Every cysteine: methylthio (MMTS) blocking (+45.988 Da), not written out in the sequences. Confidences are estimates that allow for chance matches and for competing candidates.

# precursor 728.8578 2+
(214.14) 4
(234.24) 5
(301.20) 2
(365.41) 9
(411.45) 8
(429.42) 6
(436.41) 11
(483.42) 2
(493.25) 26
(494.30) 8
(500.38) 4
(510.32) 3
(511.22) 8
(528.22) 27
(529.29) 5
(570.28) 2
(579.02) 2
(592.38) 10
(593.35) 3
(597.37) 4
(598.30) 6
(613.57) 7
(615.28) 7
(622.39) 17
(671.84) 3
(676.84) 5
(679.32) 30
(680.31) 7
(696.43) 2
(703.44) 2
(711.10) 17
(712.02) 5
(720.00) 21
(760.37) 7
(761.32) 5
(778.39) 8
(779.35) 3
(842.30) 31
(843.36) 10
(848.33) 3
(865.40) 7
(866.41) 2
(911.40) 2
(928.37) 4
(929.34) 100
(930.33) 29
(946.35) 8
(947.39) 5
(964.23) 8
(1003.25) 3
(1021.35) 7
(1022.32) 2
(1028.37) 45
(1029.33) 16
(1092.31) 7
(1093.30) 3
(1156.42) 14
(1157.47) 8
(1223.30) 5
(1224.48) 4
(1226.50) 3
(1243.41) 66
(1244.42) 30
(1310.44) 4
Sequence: NVSQVSYSVGAMSK (0.99)
Mods: none
Elemental formula: C61H101N17O22S
Precursor mass error: -1.2 ppm
From protein: Myosin heavy chain, muscle (BEMITA_LOCUS1370, A0A9P0A0Z4)
Position in protein: 417-430
Taxon: Bemisia tabaci
Neutral mass: 1455.701 Da
Order not shown by the fragments: none
Peak annotations: b2 (214.14), y2 (234.24), b3 (301.20), y3 (365.41), y4 (436.41), y5 (493.25), y5 isotope (494.30), a5 (500.38), b5-H2O (510.32), b5-NH3 (511.22), b5 (528.22), b5 isotope (529.29), y6 (592.38), y6 isotope (593.35), b6-H2O (597.37), b6-NH3 (598.30), b6 (615.28), y12(2+) (622.39), y13(2+) (671.84), y7 (679.32), y7 isotope (680.31), precursor-H2O(2+) (720.00), b7-H2O (760.37), b7 (778.39), b7 isotope (779.35), y8 (842.30), y8 isotope (843.36), b8-NH3 (848.33), b8 (865.40), b8 isotope (866.41), y9-H2O (911.40), y9 (929.34), y9 isotope (930.33), b9-H2O (946.35), b9 (964.23), b10 (1021.35), b10 isotope (1022.32), y10 (1028.37), y10 isotope (1029.33), b11 (1092.31), b11 isotope (1093.30), y11 (1156.42), y11 isotope (1157.47), y12-NH3 (1226.50), y12 (1243.41), y12 isotope (1244.42), b13 (1310.44)

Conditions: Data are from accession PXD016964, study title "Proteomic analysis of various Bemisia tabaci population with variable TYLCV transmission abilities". Sample species: Bemisia tabaci. Conditions of this sample: material: whole adult insects; medium: cotton seedlings. Digestion was done with trypsin. The instrument was LTQ Orbitrap Velos. Expect fragment mass errors of up to 0.5 m/z.